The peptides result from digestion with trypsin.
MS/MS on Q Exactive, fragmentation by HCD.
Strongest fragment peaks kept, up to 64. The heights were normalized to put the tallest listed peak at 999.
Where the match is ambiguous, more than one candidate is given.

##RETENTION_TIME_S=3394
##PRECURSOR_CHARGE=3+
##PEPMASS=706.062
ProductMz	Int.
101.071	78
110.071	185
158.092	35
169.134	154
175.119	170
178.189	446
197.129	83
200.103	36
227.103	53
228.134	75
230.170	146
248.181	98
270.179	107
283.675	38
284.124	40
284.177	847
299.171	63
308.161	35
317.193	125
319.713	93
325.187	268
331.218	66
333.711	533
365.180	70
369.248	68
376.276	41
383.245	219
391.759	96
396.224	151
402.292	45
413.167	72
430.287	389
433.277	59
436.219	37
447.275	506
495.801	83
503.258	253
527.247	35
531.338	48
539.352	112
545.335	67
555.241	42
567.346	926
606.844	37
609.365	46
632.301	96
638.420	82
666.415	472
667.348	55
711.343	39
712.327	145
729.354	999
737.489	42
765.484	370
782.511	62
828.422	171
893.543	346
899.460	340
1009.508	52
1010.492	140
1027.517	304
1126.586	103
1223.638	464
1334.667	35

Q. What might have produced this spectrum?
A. {"[+229.1629]-TVHVVQPVQAVPEGEAAR": 0.99}

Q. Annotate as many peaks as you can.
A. 175.119 is y1, 317.193 is y3, 503.258 is y5, 632.301 is y6, 729.354 is y7, 365.180 is y7++, 828.422 is y8, 899.460 is y9, 1027.517 is y10, 1126.586 is y11, 1223.638 is y12, 331.218 is b1, 430.287 is b2, 567.346 is b3, 284.177 is b3++, 666.415 is b4, 333.711 is b4++, 765.484 is b5, 383.245 is b5++, 893.543 is b6, 447.275 is b6++, 495.801 is b7++, 545.335 is b8++, 609.365 is b9++, 158.092 is y1-NH3, 711.343 is y7-H2O, 712.327 is y7-NH3, 1009.508 is y10-H2O, 1010.492 is y10-NH3, 1334.667 is y13-NH3, 667.348 is y13-H2O++, 402.292 is a2, 539.352 is a3, 638.420 is a4, 737.489 is a5, 169.134 is internal-PV-CO, 197.129 is internal-PV, 200.103 is internal-QA, 227.103 is internal-PE, 228.134 is internal-VQ, 284.124 is internal-PEG, 299.171 is internal-VQA, 325.187 is internal-VQP, 396.224 is internal-PVQA, 413.167 is internal-PEGE, 555.241 is internal-PEGEAA, 101.071 is imm. Q, 110.071 is imm. H, 230.170 is cleaved tag

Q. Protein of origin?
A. ETS-related transcription factor Elf-1 (ELF1, P32519), residues 385 to 402.

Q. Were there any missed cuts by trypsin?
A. Missed sites: 0.